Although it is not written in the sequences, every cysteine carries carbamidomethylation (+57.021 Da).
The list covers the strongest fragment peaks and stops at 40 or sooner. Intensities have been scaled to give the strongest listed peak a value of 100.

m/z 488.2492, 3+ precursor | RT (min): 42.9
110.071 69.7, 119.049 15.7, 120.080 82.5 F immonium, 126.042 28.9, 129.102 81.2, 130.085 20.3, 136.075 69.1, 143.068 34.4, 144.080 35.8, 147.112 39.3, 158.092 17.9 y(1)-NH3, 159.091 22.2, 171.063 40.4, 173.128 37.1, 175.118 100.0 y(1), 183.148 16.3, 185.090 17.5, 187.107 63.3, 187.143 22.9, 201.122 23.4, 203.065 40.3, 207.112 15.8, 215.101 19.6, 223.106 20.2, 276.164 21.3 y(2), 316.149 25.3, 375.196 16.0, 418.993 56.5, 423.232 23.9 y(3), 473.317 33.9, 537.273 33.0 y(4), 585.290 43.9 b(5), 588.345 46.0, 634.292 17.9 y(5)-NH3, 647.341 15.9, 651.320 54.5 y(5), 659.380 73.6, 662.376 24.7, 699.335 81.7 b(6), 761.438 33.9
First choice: ARIEDNLNNFTR, confident
Modifications: none
Molecular formula: C61H99N21O21
Backbone bonds with an ion: 7 of 11
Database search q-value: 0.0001
Source protein: Bifunctional chorismate mutase/prephenate dehydratase (pheA, A0A0K2G777)
Protein positions: 249-260
Protein's organism: Nitrospira moscoviensis
Neutral mass: 1461.726 Da
Residues whose order the peaks leave open: A1-D5

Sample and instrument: Sample species: Nitrospira moscoviensis. The sample: run type: fraction series; strain: M-1; genome: NZ_CP011801.1; material: cells; medium: NOB mineral salts medium with nitrite; setting: membrane bioreactor, steady state; extract: soluble protein fraction, high pH reversed-phase fractionated; fraction: high pH fraction 4. The proteins were cleaved with trypsin. Acquisition was done on Q Exactive.